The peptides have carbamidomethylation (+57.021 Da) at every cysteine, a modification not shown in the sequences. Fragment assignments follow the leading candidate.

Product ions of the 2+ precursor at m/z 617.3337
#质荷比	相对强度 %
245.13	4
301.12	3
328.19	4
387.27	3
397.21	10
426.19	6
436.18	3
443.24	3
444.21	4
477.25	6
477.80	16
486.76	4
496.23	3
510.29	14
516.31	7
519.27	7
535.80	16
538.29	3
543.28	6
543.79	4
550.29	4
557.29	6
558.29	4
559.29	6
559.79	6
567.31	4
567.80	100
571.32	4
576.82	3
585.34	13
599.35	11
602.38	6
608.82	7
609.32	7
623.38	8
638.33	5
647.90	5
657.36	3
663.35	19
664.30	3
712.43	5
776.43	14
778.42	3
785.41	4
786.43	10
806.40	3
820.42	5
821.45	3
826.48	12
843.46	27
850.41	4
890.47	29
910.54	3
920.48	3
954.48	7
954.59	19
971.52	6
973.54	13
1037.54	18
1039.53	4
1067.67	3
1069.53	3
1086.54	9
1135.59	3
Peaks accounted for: 387.27 = y3; 516.31 = y4; 663.35 = y5; 776.43 = y6; 890.47 = y7; 1037.54 = y8; 519.27 = y8^2; 567.80 = y9^2; 571.32 = b5; 599.35 = y5-64; 712.43 = y6-64; 826.48 = y7-64; 973.54 = y8-64; 535.80 = y9-64^2; 559.29 = y9-17^2; 585.34 = parent-64^2; 608.82 = parent-17^2; 559.79 = y9-17^2 isotope; 609.32 = parent-17^2 isotope
Proposed peptide: VPFNLM[Oxidation]ELVR 99%
Mods: oxidation on M6 | Explained intensity: 53% | Bond coverage: 7 of 9 | Measured neutral mass: 1232.653 Da | Order taken from the database: L8-R10

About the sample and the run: The sample originates from Flavobacterium sp. F52. Recorded for this sample: strain: DSM2064 (UW101); material: whole cells; medium: minimal A medium with glucose. Proteins were subjected to digestion with trypsin. What were the spectra measured on? Orbitrap Fusion.